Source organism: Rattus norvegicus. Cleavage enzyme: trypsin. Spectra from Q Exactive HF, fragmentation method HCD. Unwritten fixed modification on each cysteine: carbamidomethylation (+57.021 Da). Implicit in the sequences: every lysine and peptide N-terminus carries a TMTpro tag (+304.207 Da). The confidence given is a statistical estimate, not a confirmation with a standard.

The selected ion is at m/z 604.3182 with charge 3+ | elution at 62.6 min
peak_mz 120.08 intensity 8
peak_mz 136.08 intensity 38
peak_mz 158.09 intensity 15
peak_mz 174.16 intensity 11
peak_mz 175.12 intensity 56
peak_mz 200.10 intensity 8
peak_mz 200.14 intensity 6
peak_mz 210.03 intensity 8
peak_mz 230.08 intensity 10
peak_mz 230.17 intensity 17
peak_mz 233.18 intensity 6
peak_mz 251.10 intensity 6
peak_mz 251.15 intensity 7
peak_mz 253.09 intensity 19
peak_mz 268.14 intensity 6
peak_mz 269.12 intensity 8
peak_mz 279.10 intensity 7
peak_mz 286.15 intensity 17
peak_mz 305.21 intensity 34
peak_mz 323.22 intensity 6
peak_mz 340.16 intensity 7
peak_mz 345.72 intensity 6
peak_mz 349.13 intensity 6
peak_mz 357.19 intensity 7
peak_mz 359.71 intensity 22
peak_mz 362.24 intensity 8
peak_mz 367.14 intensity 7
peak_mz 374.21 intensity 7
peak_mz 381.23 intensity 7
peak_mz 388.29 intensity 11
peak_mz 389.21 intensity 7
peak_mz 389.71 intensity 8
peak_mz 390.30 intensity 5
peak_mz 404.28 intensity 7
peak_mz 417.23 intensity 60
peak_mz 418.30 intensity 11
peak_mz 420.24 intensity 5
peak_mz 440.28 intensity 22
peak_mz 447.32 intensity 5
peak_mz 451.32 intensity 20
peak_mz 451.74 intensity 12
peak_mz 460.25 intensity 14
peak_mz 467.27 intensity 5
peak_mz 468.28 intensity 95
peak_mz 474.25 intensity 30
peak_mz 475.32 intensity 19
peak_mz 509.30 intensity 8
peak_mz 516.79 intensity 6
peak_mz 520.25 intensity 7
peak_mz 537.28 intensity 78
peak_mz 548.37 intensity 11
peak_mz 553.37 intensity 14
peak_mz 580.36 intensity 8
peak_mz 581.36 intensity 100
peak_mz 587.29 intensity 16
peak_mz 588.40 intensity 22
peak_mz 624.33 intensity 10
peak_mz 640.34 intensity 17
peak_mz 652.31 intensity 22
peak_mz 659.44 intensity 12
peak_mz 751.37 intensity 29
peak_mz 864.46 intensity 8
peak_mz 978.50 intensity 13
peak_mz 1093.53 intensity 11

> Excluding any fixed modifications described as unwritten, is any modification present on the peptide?
No, nothing to report.

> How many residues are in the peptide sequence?
It contains 12 residues.

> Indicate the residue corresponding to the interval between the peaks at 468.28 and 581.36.
They sit 113.08 apart, and that matches leucine or isoleucine (L/I) (residue mass 113.08).

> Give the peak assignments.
{"175.12": "y1 +R", "374.21": "y3 +AQ", "537.28": "y4 +Y", "652.31": "y5 +D", "751.37": "y6 +V", "864.46": "y7 +I", "978.50": "y8 +N", "1093.53": "y9 +D", "468.28": "b1 +Y", "581.36": "b2 +L", "359.71": "b3^2 +H", "417.23": "b4^2 +D", "474.25": "b5^2 +N", "158.09": "y1-NH3", "286.15": "y2-NH3", "357.19": "y3-NH3", "520.25": "y4-NH3", "440.28": "a1", "553.37": "a2", "200.10": "int(AQ)", "230.08": "int(DN)", "251.10": "int(DY-CO)", "251.15": "int(LH)", "253.09": "int(HD)", "279.10": "int(DY)", "367.14": "int(HDN)", "136.08": "immonium Y", "305.21": "intact tag"}

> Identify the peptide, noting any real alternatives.
YLHDNIVDYAQR
Confidence in the match: very high, 99%

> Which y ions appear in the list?
y1, y3, y4, y5, y6, y7, y8 and y9.